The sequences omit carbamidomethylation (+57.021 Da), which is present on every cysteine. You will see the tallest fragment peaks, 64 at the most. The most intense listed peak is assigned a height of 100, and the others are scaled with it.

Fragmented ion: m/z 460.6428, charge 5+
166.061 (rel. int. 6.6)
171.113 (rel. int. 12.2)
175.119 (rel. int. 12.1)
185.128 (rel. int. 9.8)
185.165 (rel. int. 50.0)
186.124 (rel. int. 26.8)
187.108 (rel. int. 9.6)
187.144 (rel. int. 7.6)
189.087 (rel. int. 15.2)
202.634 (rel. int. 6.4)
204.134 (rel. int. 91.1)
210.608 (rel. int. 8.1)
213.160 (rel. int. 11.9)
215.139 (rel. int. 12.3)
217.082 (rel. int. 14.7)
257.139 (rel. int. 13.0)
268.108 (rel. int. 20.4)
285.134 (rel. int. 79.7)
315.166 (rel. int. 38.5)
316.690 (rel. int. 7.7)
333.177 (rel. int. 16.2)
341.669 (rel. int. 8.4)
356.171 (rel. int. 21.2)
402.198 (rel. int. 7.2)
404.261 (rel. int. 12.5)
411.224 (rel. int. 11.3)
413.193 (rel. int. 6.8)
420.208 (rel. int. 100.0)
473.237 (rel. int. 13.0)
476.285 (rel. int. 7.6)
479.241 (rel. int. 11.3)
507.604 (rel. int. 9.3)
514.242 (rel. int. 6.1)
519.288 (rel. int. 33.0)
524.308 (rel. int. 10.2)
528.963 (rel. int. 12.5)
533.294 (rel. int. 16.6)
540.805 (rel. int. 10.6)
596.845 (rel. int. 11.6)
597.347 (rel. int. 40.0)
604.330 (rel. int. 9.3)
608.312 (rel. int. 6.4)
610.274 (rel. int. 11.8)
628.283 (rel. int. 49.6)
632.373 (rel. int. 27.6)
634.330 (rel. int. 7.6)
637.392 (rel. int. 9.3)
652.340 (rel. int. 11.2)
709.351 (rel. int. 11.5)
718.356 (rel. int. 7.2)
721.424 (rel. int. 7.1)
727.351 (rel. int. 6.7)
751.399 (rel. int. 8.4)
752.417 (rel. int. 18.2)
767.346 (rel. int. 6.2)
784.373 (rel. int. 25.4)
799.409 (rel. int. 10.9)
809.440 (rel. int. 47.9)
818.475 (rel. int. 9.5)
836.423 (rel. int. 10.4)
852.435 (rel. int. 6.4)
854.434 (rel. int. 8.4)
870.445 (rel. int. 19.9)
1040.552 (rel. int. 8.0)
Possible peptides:
* FHAGTNVGIGKDHTLFALSEGK (0.99)
Modified residues: none; Monoisotopic mass: 2298.1757 Da; Error: +0.8 ppm; Cleavages seen: 14 of 21; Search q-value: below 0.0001; Protein match: Large ribosomal subunit protein bL27 (rpmA, B6EL42); Location: 45-66; Neutral mass: 2298.178 Da; Order not fixed by the main ion series: F1-H2, I9-T14, G21-K22
What each peak is:
- internal-GI, 171.113
- internal-AL, 185.128
- y(2)-H2O, 186.124
- y(2)-NH3, 187.108
- internal-TL-CO, 187.144
- internal-SE-CO, 189.087
- y(2), 204.134
- y(4)^2, 210.608
- internal-TL, 215.139
- internal-SE, 217.082
- a(2), 257.139
- b(2), 285.134
- y(3)-H2O, 315.166
- y(3), 333.177
- b(3), 356.171
- y(4)-H2O, 402.198
- b(4), 413.193
- y(4), 420.208
- b(14)^3, 479.241
- b(5), 514.242
- y(5), 533.294
- y(6), 604.330
- b(6)-H2O, 610.274
- b(6), 628.283
- b(14)^2, 718.356
- b(7), 727.351
- y(7), 751.399
- b(8)-NH3, 767.346
- b(8), 784.373

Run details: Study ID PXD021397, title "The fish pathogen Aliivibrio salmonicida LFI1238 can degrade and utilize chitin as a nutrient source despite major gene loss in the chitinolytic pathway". The analysed material came from Aliivibrio salmonicida LFI1238. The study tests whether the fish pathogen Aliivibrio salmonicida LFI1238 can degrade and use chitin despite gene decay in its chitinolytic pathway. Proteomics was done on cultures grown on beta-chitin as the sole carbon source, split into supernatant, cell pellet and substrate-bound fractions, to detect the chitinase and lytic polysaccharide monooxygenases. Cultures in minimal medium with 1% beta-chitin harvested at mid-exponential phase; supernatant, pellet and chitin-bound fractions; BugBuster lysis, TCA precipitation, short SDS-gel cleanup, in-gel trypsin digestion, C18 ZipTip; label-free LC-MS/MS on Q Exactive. Sample conditions: strain: LFI1238; medium: minimal medium with 1% beta-chitin as sole carbon source; time: mid-exponential phase. Proteins were subjected to digestion with trypsin. Fragmentation: HCD; instrument: Q Exactive.